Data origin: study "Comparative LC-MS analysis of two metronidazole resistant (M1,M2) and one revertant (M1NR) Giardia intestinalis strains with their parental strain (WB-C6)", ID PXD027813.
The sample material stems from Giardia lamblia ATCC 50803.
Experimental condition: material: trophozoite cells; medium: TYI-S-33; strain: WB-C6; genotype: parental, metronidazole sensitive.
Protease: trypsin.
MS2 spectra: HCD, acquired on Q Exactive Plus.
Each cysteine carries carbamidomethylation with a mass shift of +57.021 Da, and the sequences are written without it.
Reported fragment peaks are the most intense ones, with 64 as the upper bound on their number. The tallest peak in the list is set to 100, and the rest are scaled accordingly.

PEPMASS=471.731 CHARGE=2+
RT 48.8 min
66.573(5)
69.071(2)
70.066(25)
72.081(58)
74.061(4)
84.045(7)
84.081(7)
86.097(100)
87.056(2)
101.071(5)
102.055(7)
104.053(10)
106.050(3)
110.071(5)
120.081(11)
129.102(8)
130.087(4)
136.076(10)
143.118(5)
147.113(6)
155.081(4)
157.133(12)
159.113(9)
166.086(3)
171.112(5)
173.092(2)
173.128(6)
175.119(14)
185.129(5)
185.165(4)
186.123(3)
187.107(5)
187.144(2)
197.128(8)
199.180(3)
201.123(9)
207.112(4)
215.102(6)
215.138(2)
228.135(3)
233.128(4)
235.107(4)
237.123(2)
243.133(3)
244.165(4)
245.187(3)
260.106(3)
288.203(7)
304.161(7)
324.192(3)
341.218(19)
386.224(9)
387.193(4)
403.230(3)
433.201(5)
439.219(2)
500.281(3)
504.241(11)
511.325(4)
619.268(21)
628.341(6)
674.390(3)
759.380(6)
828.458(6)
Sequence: (-17.03)-QLVDAEER
Match probability: 99%
Modified residues: cyclisation to pyroglutamate on the N-terminus
Matched intensity: 49%
Bond coverage: 5 of 7
Species: Giardia intestinalis
Observed mass: 941.447 Da
Order taken from the database: Q1-V3
Annotated peaks: y1 = 175.119, y2 = 304.161, y3 = 433.201, y4 = 504.241, y5 = 619.268, b3 = 324.192, b4 = 439.219, b2-18 = 207.112, a1 = 84.045, a2 = 197.128, internal VD-28 = 187.107, internal VD = 215.102, immonium V = 72.081, immonium L/I = 86.097, immonium Q = 101.071, immonium E = 102.055
Probable co-eluting peptide: IGPYGLPPK, charge 2, m/z 471.28; its peaks: y1 = 147.113, b2 = 171.112, y2 = 244.165, y3 = 341.218, y5 = 511.325, y6 = 674.390, y8 = 828.458